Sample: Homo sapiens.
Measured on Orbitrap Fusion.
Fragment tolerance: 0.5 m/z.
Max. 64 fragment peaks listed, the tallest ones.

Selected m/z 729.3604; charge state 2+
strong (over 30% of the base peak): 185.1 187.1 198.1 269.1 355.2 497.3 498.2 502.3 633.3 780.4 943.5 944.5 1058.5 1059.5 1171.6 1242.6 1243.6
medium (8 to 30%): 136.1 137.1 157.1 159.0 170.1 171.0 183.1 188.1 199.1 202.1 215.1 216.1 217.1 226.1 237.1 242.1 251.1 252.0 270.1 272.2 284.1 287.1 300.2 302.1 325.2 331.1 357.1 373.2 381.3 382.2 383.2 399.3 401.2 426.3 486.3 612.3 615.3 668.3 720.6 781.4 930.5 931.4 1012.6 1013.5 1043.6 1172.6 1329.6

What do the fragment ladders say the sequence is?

The precursor's neutral mass is 1456.706 Da, given m/z 729.3604 and charge 2+.

y series, read from the C-terminus, beginning at water plus a proton (19.018):
y 185.1: +166.1 = residues left unassigned
y 284.1: +99.0 = V
y 355.2: +71.1 = A
y 502.3: +147.1 = F
y 633.3: +131.0 = M
y 780.4: +147.1 = F
y 943.5: +163.1 = Y
y 1058.5: +115.0 = D
y 1171.6: +113.1 = L/I
y 1242.6: +71.0 = A
y 1329.6: +87.0 = S
Final y -> MH+: 128.1 = K/Q

b-ion series, N-terminus onward, starting at 1.007 (a proton):
b2 216.1: +215.1 = a gap consistent with K/Q + S, or N + T
b3 287.1: +71.0 = A

What the steps support is (K/Q)SALDYFMFAV<gap 166.1>; they leave the rest open. L stands for leucine or isoleucine, which have the same mass.

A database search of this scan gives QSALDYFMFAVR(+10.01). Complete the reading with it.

- R(+10.01): calculated 166.109, observed 166.1
The peptide's calculated mass is 1456.705 Da.

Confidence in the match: 99%
Annotated peaks: 943.5: y(7), 1058.5: y(8), 780.4: y(6), 1059.5: y(8) iso1, 185.1: y(1), 1171.6: y(9), 1242.6: y(10), 502.3: y(4), 497.3: b(5)-H2O, 633.3: y(5), 198.1: b(2)-H2O, 269.1: b(3)-H2O, 355.2: y(3), 944.5: y(7) iso1, 1243.6: y(10) iso1, 720.6: parent-H2O²⁺, 383.2: b(4)-NH3, 136.1: immonium Y, 615.3: y(5)-H2O, 284.1: y(2), 1172.6: y(9) iso1, 216.1: b(2), 781.4: y(6) iso1, 287.1: b(3), 1329.6: y(11)